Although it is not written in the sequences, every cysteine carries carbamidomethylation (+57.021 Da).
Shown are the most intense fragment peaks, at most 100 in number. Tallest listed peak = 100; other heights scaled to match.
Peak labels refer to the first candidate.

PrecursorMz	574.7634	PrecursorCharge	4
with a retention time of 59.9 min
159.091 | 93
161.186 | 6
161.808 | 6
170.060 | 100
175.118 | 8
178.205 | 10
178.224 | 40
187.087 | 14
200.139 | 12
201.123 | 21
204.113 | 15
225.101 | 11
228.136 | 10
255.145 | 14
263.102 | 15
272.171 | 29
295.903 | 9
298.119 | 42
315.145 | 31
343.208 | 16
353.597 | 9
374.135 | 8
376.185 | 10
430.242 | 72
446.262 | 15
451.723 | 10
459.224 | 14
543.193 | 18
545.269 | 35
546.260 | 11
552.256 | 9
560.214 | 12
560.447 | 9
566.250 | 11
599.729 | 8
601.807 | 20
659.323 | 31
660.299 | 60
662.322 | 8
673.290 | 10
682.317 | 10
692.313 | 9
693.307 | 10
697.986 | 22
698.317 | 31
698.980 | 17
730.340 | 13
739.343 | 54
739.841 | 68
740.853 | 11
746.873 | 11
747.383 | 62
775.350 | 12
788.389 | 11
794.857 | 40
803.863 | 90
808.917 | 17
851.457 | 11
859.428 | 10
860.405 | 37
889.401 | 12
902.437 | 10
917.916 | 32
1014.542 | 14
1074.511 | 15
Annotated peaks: W immonium (159.091); y1 (175.118); y2-NH3 (255.145); int(FD) (263.102); y2 (272.171); b2-NH3 (298.119); b2 (315.145); y3 (343.208); int(FDI) (376.185); y4 (430.242); y7^2 (451.723); y5 (545.269); b12^3 (546.260); b4-NH3 (560.214); y10^2 (601.807); y11^2 (659.323); y6 (660.299); b5-NH3 (673.290); y12-H2O^2 (730.340); y12^2 (739.343); y12^2 isotope (739.841); y13-H2O^2 (794.857); y13^2 (803.863); y14^2 (860.405); y7 (902.437); y15^2 (917.916); y9 (1074.511)
Rank 1: WQFDIECDKTAK(+114.04)DDSAPR
Est. probability: 0.60
Runners-up: WQFDIECDK(+114.04)TAKDDSAPR (prob. 0.35)
Localization is not certain.
Protein match: Mitotic spindle assembly checkpoint protein MAD2A (MAD2L1, Q13257) | Location: 100-117 | Protein's organism: Homo sapiens | Precursor neutral mass: 2295.024 Da

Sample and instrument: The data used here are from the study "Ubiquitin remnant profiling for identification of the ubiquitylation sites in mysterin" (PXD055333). Species of origin: Homo sapiens. Proteolysis: trypsin. Spectra were acquired by HCD fragmentation; the instrument was Orbitrap Fusion Lumos.